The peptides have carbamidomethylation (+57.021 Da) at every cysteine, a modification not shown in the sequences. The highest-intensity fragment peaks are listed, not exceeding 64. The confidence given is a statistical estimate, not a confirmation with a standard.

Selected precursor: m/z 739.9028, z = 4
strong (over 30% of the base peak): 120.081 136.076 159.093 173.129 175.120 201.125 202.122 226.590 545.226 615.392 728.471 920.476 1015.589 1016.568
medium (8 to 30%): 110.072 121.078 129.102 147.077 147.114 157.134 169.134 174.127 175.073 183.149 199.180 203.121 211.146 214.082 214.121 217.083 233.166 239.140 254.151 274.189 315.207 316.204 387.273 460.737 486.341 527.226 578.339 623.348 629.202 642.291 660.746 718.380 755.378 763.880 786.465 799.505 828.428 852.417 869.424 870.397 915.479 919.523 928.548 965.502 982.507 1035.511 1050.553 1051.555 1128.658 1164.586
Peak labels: y1 +R (175.120), y2 +V (274.189), y3 +I (387.273), y4 +V (486.341), y5 +E (615.392), y6 +L (728.471), y7 +A (799.505), y8 +E (928.548), y9 +S (1015.589), y10 +L (1128.658), b2 +SS (175.073), b3-H2O (214.082), b17-H2O 2+ (763.880), a2 (147.077), int(GVG) (214.121), imm H (110.072), imm Y (136.076)
Peptide: SSGYSVSGGLHGVGLSVVNALSEALEVIVR
ID confidence: 90%
Molecular formula: C129H214N36O43 | Monoisotopic mass: 2955.5665 Da | Error: +5.3 ppm | Matched intensity: 30% | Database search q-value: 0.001 | Order taken from the database: G3-A20

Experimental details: Sample: Arabidopsis thaliana. Thylakoid proteins reduced (TCEP), alkylated (iodoacetamide), trypsin in-solution digest, C18 desalting; nano-LC (Ultimate 3000, PepMap C18) on Orbitrap Exploris 240 with a long acetonitrile gradient; 15N metabolic labelling for turnover. Recorded for this sample: strain: Col-0; genotype: wild type; treatment: 15N metabolic labelling. Protease used: trypsin. Measured on Orbitrap Exploris 240 (HCD).